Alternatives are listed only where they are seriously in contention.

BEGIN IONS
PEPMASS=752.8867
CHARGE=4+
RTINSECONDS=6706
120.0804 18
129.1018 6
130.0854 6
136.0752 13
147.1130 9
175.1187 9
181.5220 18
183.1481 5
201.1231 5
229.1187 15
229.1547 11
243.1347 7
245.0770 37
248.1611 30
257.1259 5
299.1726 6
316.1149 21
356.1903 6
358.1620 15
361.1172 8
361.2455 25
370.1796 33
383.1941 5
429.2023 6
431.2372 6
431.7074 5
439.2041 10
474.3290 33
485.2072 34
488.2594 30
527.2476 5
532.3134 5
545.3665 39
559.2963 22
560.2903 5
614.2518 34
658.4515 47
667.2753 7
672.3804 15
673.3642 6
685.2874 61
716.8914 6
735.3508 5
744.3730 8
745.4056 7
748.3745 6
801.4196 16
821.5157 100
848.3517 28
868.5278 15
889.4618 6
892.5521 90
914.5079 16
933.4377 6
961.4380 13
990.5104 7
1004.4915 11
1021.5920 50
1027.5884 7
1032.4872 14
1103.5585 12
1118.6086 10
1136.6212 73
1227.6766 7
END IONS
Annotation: 129.10 a2, 136.08 immonium Y, 175.12 y1, 356.19 b5, 431.24 y4, 488.26 y5, 559.30 y6, 672.38 y7, 801.42 y8, 914.51 y9, 1004.49 b11, 1027.59 y10, 1103.56 b12, 1227.68 y12
Call: VGAGAPVYM[+15.9949]AAVLEYLC[+57.0215]AEILELAGNAAR
Estimated confidence: 0.90
Mods: oxidation on M9 and carbamidomethylation on C17
Calculated mass: 3007.5147 Da
Precursor mass error: +1.0 ppm
Matched intensity: 15%
Bond coverage: 12 of 28
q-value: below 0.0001
Protein match: Histone H2A (TGME49_261250, A0A125YX75)
Protein positions: 97-125
Neutral mass: 3007.518 Da

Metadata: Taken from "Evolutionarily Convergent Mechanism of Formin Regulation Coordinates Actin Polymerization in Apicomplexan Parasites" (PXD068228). Origin (species): Toxoplasma gondii ME49. Sample details: strain: ME49; extract: in-gel tryptic digest. Proteins were cut into peptides with trypsin. Instrument: Orbitrap Eclipse.